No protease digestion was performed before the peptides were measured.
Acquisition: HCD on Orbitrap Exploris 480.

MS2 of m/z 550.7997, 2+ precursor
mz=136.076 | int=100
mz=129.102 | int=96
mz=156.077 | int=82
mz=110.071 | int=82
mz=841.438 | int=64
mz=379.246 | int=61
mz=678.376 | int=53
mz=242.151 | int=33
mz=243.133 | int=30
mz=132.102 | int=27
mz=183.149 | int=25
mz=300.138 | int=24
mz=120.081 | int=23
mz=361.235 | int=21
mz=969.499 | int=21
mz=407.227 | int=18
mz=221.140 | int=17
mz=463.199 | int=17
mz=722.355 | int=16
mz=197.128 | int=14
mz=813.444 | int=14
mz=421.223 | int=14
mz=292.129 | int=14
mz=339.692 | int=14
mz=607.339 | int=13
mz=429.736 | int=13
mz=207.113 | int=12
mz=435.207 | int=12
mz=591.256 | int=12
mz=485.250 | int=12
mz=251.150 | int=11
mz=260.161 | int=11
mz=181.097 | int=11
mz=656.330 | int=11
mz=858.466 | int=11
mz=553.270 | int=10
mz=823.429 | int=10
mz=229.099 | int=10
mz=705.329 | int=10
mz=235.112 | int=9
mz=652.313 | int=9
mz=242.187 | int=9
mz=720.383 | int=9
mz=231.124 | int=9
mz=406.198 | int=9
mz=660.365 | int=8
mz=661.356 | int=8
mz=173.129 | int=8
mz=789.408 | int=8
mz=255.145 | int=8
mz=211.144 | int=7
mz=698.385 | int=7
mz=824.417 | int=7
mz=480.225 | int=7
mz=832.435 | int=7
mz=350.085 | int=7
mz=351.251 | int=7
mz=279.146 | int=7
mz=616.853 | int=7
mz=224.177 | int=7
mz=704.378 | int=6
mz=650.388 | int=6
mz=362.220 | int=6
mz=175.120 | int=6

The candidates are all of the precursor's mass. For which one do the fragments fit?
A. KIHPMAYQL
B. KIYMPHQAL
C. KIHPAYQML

A
The b and y ion matches total 12 for A, 4 for B and 6 for C.

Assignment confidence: near certain
Peak annotations:
m/z 132.102: y1
m/z 260.161: y2
m/z 722.355: y6
m/z 242.187: b2
m/z 379.246: b3
m/z 607.339: b5
m/z 678.376: b6
m/z 339.692: b6²⁺
m/z 841.438: b7
m/z 421.223: b7²⁺
m/z 969.499: b8
m/z 485.250: b8²⁺
m/z 242.151: y2-H2O
m/z 243.133: y2-NH3
m/z 406.198: y3-NH3
m/z 705.329: y6-NH3
m/z 224.177: b2-H2O
m/z 361.235: b3-H2O
m/z 362.220: b3-NH3
m/z 660.365: b6-H2O
m/z 661.356: b6-NH3
m/z 823.429: b7-H2O
m/z 824.417: b7-NH3
m/z 351.251: a3
m/z 813.444: a7
m/z 229.099: internal PM
m/z 251.150: internal IH
m/z 292.129: internal YQ
m/z 300.138: internal PMA
m/z 463.199: internal PMAY
m/z 591.256: internal PMAYQ
m/z 110.071: imm(H)
m/z 136.076: imm(Y)